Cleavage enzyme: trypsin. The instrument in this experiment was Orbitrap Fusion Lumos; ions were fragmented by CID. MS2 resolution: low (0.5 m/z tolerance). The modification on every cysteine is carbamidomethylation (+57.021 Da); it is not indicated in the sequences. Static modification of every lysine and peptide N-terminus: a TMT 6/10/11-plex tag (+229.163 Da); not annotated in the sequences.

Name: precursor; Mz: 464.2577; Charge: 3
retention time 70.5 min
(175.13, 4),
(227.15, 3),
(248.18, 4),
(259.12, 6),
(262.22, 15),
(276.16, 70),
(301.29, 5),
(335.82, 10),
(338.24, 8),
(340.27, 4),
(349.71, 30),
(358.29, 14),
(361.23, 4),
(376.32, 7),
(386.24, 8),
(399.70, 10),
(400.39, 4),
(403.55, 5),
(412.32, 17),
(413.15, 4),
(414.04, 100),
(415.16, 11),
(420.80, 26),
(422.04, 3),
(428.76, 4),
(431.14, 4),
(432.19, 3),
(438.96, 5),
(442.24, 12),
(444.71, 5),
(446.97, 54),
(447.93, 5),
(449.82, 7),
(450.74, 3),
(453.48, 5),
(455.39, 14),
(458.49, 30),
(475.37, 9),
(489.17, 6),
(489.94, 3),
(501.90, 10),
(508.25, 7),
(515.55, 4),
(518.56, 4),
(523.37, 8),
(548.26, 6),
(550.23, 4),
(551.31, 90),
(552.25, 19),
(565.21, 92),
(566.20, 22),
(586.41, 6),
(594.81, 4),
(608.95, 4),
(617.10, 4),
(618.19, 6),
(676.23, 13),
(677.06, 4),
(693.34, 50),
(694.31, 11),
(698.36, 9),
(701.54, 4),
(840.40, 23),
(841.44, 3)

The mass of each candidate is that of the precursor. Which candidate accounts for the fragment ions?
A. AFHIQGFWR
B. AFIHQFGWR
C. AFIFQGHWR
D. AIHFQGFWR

AIHFQGFWR, candidate D. Matched b and y fragment ions: 14 for A, 11 for B, 6 for C and 17 for D.

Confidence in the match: very strong
Ions assigned: 414.04 b_5++ | 565.21 y_4 | 551.31 b_3 | 276.16 b_3++ | 693.34 y_5 | 458.49 parent-H2O+++ | 349.71 b_4++ | 420.80 y_6++ | 840.40 y_6 | 566.20 y_4 M+1 | 552.25 b_3 M+1 | 676.23 y_5-NH3 | 442.24 b_6++ | 694.31 y_5 M+1 | 698.36 b_4 | 523.37 a_3 | 386.24 a_2 | 508.25 y_3 | 489.17 y_7++ | 301.29 b_1 | 677.06 y_5-NH3 M+1 | 608.95 b_8++ | 361.23 y_2 | 175.13 y_1 | 841.44 y_6 M+1